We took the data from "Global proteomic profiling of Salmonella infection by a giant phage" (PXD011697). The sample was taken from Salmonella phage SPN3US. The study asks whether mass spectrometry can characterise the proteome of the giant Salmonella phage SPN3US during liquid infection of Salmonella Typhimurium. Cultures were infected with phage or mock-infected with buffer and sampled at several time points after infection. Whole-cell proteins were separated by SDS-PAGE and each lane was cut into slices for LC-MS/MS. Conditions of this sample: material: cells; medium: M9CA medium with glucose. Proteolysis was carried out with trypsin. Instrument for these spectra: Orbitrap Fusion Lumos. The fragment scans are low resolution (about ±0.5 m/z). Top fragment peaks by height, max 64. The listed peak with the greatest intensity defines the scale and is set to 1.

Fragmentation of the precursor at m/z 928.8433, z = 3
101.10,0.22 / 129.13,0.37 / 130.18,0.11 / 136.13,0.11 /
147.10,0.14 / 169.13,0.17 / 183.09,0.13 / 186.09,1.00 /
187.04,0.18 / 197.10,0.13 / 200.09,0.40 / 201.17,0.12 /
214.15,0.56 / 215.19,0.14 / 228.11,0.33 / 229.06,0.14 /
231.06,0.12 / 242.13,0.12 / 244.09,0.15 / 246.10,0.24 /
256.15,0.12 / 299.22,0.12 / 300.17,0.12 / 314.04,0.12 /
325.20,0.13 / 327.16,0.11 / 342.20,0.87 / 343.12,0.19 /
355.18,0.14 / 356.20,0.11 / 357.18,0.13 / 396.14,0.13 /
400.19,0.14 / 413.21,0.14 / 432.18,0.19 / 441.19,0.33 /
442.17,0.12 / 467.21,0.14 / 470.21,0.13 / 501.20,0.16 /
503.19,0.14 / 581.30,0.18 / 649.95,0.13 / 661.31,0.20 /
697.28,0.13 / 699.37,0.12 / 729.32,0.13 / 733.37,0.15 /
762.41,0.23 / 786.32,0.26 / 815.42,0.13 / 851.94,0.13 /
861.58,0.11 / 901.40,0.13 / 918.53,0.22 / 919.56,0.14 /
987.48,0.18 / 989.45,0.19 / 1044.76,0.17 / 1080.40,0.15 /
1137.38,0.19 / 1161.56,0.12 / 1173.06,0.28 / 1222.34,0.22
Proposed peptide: NVQVANADLTE(me)AKAALTAAGVTGTASVVK, toss-up; else NVQVANADLTEAK(me)AALTAAGVTGTASVVK, long shot; else NVQVANAD(me)LTEAKAALTAAGVTGTASVVK, long shot
Measured neutral mass: 2783.508 Da
Interpreted peaks (top candidate): y1-18 129.13, y1 147.10, a2 186.09, b2 214.15, y2-18 228.11, y2 246.10, y3-18 327.16, b3 342.20, a4 413.21, y4 432.18, b4 441.19, b4 13C 442.17, y5 503.19, y7 661.31, b7 697.28, y8 762.41, y9 861.58, y10-17 901.40, y10 918.53, y10 13C 919.56, y21^2+ 987.48, y11 989.45, y22^2+ 1044.76, y24^2+ 1137.38, y13 1161.56, y25^2+ 1173.06, y26^2+ 1222.34